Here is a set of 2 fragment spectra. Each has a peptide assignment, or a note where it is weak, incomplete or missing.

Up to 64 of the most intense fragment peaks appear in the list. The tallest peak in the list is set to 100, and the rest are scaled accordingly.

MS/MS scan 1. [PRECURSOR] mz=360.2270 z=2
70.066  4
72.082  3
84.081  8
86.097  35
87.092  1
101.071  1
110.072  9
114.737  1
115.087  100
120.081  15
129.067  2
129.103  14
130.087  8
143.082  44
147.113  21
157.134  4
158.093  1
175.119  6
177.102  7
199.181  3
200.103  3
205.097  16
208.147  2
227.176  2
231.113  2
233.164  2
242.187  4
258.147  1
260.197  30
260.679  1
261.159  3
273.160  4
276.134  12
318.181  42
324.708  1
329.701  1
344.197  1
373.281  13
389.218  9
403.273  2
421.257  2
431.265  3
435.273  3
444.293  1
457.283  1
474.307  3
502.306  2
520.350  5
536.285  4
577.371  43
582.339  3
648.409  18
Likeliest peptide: AAGFLIK (weak, 50%); alternatively AAGFLLK (weak, 50%)
The sequence fits with Ile and with Leu.
Measured neutral mass: 718.439 Da
Explained peaks (best match):
m/z 147.113: y1 +K
m/z 260.197: y2 +I
m/z 373.281: y3 +L
m/z 520.350: y4 +F
m/z 260.679: y4^2
m/z 577.371: y5 +G
m/z 648.409: y6 +A
m/z 324.708: y6^2
m/z 143.082: b2 +AA
m/z 200.103: b3 +G
m/z 129.103: y1-H2O
m/z 130.087: y1-NH3
m/z 242.187: y2-H2O
m/z 115.087: a2
m/z 101.071: int AG-CO
m/z 129.067: int AG
m/z 177.102: int GF-CO
m/z 199.181: int LI-CO
m/z 205.097: int GF
m/z 227.176: int LI
m/z 233.164: int FL-CO
m/z 261.159: int FL
m/z 276.134: int AGF
m/z 318.181: int GFL
m/z 389.218: int AGFL
m/z 431.265: int GFLI
m/z 84.081: imm. K-NH3
m/z 86.097: imm. L/I
m/z 120.081: imm. F

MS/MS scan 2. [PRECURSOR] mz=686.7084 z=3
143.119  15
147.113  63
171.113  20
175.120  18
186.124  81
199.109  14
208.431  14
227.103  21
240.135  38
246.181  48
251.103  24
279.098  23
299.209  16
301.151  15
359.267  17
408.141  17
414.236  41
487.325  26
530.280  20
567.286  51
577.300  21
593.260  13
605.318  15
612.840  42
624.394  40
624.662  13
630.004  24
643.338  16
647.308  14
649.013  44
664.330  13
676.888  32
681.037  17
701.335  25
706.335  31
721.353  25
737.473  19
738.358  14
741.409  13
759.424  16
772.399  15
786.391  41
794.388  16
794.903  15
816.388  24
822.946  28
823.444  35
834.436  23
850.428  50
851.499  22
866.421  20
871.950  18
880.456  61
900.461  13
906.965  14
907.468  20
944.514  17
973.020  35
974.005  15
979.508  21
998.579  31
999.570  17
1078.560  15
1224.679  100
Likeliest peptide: LGKDYEKPEFNIHQIVK (weak, 50%); alternatively LGKDYEKPEFNLHQIVK (weak, 50%)
The sequence fits with Ile and with Leu.
Measured neutral mass: 2057.103 Da
Explained peaks (best match):
m/z 147.113: y1 +K
m/z 246.181: y2 +V
m/z 359.267: y3 +I
m/z 487.325: y4 +Q
m/z 624.394: y5 +H
m/z 737.473: y6 +I
m/z 851.499: y7 +N
m/z 998.579: y8 +F
m/z 1224.679: y10 +PE
m/z 612.840: y10^2
m/z 676.888: y11^2 +K
m/z 741.409: y12^2 +E
m/z 822.946: y13^2 +Y
m/z 880.456: y14^2 +D
m/z 944.514: y15^2 +K
m/z 630.004: y15^3
m/z 973.020: y16^2 +G
m/z 649.013: y16^3
m/z 171.113: b2 +LG
m/z 299.209: b3 +K
m/z 414.236: b4 +D
m/z 577.300: b5 +Y
m/z 706.335: b6 +E
m/z 834.436: b7 +K
m/z 786.391: b13^2
m/z 850.428: b14^2 +Q
m/z 906.965: b15^2 +I
m/z 871.950: y14-NH3^2
m/z 199.109: b4-NH3^2
m/z 143.119: a2
m/z 681.037: p-NH3^3
m/z 186.124: int GK
m/z 227.103: int PE
m/z 251.103: int DY-CO
m/z 279.098: int DY
m/z 301.151: int GKD
m/z 408.141: int DYE
m/z 738.358: int PEFNIH
m/z 823.444: y13^2 13C
m/z 907.468: b15^2 13C

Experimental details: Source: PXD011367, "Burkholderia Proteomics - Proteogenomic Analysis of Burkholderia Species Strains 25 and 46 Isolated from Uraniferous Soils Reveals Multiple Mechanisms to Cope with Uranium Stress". The sample was prepared from Burkholderia sp. H5.7(2011). Sample conditions: strain: SRS-46; genome: SAMN08567954; material: cells; treatment: untreated (no uranium); dose: 0 µM uranium; time: 1 day; medium: 4 M medium with 0.04% yeast extract. Proteolysis was carried out with trypsin. For these measurements the instrument was Q Exactive.